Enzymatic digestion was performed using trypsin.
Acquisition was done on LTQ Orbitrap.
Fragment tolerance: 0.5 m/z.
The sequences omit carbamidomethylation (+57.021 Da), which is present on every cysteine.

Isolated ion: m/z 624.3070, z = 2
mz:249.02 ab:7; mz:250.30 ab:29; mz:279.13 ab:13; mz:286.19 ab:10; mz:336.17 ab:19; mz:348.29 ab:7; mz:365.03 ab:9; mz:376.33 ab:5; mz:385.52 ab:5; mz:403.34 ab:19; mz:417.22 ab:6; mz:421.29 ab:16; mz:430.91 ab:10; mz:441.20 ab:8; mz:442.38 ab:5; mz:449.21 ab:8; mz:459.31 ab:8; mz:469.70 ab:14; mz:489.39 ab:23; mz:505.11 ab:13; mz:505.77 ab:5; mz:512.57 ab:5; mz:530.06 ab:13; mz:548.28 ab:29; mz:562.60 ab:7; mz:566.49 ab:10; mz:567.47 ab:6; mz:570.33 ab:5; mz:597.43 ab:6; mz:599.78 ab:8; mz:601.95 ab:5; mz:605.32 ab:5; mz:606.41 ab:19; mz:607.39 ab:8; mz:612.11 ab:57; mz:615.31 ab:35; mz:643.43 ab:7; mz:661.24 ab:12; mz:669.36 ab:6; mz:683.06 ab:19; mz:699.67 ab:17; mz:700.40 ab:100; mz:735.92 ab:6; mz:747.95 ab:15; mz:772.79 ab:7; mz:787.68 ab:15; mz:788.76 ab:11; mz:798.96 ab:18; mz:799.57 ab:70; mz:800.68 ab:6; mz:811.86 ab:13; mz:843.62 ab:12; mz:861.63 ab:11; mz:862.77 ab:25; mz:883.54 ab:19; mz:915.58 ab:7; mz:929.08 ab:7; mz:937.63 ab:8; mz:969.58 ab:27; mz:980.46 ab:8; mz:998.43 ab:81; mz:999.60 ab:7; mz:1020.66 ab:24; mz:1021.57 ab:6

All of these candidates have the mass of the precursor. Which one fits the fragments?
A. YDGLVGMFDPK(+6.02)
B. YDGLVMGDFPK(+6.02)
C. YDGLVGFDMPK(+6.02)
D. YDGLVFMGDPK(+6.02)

A fits best.

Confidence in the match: 99%
Peaks accounted for:
ion	m/z
y(2)	250.30
y(5)	643.43
y(6)	700.40
y(7)	799.57
y(9)	969.58
b(2)	279.13
b(3)	336.17
b(4)	449.21
b(5)	548.28
b(6)	605.32
b(8)	883.54
b(9)	998.43
y(3)-NH3	348.29
b(9)-H2O	980.46
a(4)	421.29
precursor-H2O²⁺	615.31
y(7) M+1	800.68
b(9) M+1	999.60